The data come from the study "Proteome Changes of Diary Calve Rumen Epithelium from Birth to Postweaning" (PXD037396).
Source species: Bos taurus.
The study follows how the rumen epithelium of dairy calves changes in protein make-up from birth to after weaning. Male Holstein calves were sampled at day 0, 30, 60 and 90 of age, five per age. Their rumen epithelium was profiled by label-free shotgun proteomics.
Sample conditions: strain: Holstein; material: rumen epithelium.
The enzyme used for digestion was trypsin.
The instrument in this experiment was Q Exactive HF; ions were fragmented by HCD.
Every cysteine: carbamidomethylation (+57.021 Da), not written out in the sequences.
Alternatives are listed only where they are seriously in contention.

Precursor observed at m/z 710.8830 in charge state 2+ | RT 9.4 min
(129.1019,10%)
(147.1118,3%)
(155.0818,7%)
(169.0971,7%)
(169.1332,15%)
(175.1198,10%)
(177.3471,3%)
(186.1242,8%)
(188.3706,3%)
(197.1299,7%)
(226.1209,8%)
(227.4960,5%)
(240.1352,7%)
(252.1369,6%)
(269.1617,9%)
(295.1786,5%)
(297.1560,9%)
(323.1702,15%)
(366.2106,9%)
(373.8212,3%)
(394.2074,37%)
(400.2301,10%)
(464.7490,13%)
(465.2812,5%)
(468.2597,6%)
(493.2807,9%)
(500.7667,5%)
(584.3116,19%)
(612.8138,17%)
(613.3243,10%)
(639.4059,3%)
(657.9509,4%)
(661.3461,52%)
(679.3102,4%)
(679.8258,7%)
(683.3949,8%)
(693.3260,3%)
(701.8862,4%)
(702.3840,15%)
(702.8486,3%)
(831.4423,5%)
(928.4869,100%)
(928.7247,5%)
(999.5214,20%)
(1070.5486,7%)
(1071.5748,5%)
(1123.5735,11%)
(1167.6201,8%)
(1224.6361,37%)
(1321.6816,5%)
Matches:
* VPGPAAPESSKPQR [0.99]
Mods: none
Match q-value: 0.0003
Neutral mass: 1419.751 Da
Stretches of unproven order: S9-K11, P12-Q13
Fragment assignments: 175.1198: y1, 400.2301: y3, 702.3840: y6, 831.4423: y7, 928.4869: y8, 464.7490: y8++, 999.5214: y9, 1070.5486: y10, 1167.6201: y11, 584.3116: y11++, 1224.6361: y12, 612.8138: y12++, 1321.6816: y13, 661.3461: y13++, 197.1299: b2, 493.2807: b6, 169.1332: a2, 465.2812: a6, 701.8862: parent-H2O++, 155.0818: internal-PG, 169.0971: internal-PA, 226.1209: internal-PQ, 240.1352: internal-PAA, 252.1369: internal-PGP, 297.1560: internal-GPAA, 323.1702: internal-PGPA, 394.2074: internal-PGPAA